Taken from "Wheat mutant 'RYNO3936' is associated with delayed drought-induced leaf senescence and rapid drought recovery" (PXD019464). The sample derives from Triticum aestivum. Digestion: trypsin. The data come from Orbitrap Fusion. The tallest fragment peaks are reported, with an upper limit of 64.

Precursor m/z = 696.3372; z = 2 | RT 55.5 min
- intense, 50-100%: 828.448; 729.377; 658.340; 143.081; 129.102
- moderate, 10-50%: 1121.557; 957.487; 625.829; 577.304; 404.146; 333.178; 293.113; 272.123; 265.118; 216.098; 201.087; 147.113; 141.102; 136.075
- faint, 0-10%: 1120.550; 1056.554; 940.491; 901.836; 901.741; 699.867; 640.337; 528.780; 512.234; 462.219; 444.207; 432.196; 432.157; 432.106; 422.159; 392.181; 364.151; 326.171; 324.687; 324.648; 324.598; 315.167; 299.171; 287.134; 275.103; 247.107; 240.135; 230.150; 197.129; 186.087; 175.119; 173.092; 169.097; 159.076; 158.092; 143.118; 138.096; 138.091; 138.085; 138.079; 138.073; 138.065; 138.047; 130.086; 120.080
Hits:
* AAEYEVAPVEGEK (prob. 0.99)
Modified residues: none
Chemical formula: C61H94N14O23
Theoretical neutral mass: 1390.6616 Da
Precursor mass error: -1.3 ppm
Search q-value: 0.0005
Ion assignments: 147.113 [y1]; 333.178 [y3]; 462.219 [y4]; 658.340 [y6]; 729.377 [y7]; 828.448 [y8]; 957.487 [y9]; 1120.550 [y10]; 143.081 [b2]; 272.123 [b3]; 129.102 [y1-H2O]; 130.086 [y1-NH3]; 315.167 [y3-H2O]; 444.207 [y4-H2O]; 141.102 [int. AP-CO]; 169.097 [int. AP]; 173.092 [int. AE-CO]; 197.129 [int. PV]; 201.087 [int. AE]; 265.118 [int. EY-CO]; 275.103 [int. EY-H2O]; 293.113 [int. EY]; 326.171 [int. PVE]; 364.151 [int. AEY]; 392.181 [int. YEV]; 512.234 [int. PVEGE]; 136.075 [Imm-Y]